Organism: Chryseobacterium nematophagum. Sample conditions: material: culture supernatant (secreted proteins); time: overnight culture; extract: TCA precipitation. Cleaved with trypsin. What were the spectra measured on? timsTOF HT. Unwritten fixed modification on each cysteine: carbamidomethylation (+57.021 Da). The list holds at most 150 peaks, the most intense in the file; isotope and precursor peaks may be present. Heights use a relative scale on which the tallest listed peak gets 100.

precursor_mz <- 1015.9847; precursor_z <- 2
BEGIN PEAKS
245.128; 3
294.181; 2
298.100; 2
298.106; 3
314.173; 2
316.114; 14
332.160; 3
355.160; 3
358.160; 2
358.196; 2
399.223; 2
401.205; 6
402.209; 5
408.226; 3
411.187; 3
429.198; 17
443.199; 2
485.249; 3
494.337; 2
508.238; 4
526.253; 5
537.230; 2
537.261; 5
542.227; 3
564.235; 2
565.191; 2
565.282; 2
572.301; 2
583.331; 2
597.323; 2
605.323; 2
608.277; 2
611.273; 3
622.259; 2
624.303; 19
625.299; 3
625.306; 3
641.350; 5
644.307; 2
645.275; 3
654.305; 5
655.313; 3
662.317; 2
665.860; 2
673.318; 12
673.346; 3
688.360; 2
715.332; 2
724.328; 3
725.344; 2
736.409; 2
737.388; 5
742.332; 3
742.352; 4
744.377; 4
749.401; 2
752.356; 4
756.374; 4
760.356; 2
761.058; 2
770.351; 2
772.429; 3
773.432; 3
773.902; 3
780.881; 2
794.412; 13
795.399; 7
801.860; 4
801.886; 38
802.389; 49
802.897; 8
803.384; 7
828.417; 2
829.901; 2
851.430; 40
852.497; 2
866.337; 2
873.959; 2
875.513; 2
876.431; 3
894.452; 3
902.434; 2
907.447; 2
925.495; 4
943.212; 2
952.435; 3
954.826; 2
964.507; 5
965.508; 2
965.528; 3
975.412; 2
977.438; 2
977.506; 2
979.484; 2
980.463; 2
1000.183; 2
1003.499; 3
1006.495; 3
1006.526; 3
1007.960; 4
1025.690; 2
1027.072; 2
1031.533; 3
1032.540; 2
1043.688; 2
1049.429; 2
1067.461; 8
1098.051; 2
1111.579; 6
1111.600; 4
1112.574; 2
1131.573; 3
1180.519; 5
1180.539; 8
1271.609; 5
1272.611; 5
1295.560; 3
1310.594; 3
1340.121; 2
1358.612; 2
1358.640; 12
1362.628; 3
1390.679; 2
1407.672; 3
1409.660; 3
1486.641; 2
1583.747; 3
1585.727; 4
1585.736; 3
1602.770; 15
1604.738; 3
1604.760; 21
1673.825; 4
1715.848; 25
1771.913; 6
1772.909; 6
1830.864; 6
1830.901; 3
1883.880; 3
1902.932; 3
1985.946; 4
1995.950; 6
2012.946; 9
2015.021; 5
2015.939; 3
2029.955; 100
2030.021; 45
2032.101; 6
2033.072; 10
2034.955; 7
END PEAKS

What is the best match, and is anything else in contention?
EADLPFSCFLGGISENFK (0.99)

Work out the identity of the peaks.
- y14^2 iso1, 802.389
- y8, 851.430
- y14^2, 801.886
- y15, 1715.848
- y5, 624.303
- b4, 429.198
- y14, 1602.770
- b3, 316.114
- y7, 794.412
- y12, 1358.640
- b6, 673.318
- b9, 1067.461
- y14^2 iso2, 802.897
- b10, 1180.539
- a4, 401.205
- y10, 1111.579
- y16, 1830.864
- y4, 537.261
- b5, 526.253
- y6, 737.388
- y11, 1271.609
- y9, 964.507
- y11 iso1, 1272.611
- b5-H2O, 508.238
- y14-NH3, 1585.736
- PFS internal, 332.160
- y3, 408.226
- b7-H2O, 742.332
- b13, 1407.672
- y17-H2O, 1883.880
- b3-H2O, 298.106
- y5 iso1, 625.306
- b4-H2O, 411.187
- y2, 294.181
- y9 iso1, 965.508
- b7, 760.356
- b9-H2O, 1049.429
- y10 iso1, 1112.574

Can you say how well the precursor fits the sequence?
Expected m/z 1015.9800; deviation +4.6 ppm.

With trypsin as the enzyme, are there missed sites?
No missed cleavages.

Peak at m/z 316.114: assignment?
What appears at m/z 316.114 is b3, namely the first 3 residues (EAD), charge 1+.